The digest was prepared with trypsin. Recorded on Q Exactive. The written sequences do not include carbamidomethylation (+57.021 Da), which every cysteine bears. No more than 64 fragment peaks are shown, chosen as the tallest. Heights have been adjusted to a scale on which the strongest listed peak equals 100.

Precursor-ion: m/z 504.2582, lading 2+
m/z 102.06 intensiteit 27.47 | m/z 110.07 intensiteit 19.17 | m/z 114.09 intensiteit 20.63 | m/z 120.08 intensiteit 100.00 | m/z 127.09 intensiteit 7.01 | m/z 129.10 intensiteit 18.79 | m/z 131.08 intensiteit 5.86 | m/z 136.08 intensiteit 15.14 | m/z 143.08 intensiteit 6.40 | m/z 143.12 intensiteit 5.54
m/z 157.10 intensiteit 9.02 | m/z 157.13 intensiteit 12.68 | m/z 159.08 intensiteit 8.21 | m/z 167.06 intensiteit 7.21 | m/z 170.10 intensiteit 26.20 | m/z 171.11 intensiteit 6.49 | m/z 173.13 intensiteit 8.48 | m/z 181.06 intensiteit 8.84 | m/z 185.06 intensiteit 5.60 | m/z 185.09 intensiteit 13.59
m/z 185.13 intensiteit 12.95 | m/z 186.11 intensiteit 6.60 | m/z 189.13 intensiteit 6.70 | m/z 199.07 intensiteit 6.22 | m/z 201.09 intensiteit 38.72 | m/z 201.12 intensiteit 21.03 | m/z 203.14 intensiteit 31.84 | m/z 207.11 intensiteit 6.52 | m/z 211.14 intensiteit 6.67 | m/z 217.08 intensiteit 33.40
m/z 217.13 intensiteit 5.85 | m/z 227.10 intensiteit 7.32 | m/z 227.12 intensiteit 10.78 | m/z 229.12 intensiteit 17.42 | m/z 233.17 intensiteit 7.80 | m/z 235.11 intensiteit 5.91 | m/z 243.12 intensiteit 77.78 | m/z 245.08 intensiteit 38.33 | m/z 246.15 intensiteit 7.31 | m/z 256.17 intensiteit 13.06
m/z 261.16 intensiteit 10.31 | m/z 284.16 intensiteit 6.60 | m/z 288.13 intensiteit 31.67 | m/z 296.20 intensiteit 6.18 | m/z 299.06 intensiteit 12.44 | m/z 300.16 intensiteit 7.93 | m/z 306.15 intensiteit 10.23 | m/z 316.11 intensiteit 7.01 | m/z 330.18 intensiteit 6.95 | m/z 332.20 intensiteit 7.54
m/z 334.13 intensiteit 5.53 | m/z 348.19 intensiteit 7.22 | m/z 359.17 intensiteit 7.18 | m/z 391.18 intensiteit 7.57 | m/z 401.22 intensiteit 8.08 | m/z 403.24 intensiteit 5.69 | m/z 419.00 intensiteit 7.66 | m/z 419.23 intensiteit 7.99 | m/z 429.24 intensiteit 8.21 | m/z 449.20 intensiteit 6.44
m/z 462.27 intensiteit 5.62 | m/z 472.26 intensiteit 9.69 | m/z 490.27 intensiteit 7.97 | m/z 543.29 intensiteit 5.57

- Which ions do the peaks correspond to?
  334.13 (y3 +DEA) | 159.08 (b2 +AS) | 306.15 (b3 +F) | 419.23 (b4 +L) | 490.27 (b5 +A) | 201.09 (y2-18) | 316.11 (y3-18) | 288.13 (b3-18) | 401.22 (b4-18) | 472.26 (b5-18) | 543.29 (b6-18) | 131.08 (a2) | 462.27 (a5) | 256.17 (LAA internal) | 300.16 (AID internal) | 330.18 (SFL-18 internal) | 332.20 (FLA internal) | 348.19 (SFL internal) | 403.24 (FLAA internal) | 102.06 (imm(E)) | 120.08 (imm(F))

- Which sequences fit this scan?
  ASFLAAIDEA
Confidence: 0.99
Also possible: nothing close

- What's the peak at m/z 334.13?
  m/z 334.13 corresponds to y3, i.e. the last 3 residues (DEA), charge 1+.

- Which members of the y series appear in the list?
  y3.

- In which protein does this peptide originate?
  Apolipoprotein A-I (APOA1, A0A9L0RR06), residues 235 to 244.

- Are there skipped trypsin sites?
  None present.